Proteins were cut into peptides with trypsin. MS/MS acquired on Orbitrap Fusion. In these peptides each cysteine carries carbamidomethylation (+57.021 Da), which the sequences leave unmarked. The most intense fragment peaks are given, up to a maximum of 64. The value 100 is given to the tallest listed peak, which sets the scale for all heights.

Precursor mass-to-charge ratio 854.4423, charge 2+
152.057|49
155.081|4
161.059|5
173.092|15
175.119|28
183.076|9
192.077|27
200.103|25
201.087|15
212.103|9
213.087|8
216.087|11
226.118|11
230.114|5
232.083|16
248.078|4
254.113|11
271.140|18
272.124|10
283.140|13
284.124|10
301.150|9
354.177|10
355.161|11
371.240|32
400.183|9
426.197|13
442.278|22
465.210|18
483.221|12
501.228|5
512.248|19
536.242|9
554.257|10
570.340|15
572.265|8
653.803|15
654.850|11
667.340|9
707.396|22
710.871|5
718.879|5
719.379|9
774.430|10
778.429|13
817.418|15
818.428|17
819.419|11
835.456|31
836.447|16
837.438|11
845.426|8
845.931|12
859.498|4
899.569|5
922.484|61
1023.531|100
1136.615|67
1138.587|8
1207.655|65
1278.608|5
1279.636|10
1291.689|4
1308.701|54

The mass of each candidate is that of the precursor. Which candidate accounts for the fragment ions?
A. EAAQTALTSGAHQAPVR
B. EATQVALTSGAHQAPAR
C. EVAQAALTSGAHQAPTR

A fits best. Matched fragment ions of the b and y series: 19 for A, 2 for B and 3 for C.

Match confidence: 99%
Annotation:
173.092	a2
175.119	y1
183.076	b2-H2O
200.103	internal-AQ
201.087	b2
212.103	internal-QT-H2O
230.114	internal-QT
254.113	b3-H2O
271.140	internal-AAQ
272.124	b3
283.140	internal-AQT-H2O
301.150	internal-AQT
371.240	y3
400.183	b4
442.278	y4
483.221	b5-H2O
501.228	b5
554.257	b6-H2O
570.340	y5
572.265	b6
654.850	y13 2+
667.340	b7-H2O
707.396	y6
718.879	y14 2+
778.429	y7
818.428	y8-NH3
835.456	y8
845.426	prec-H2O 2+
845.931	prec-NH3 2+
922.484	y9
1023.531	y10
1136.615	y11
1207.655	y12
1291.689	y13-NH3
1308.701	y13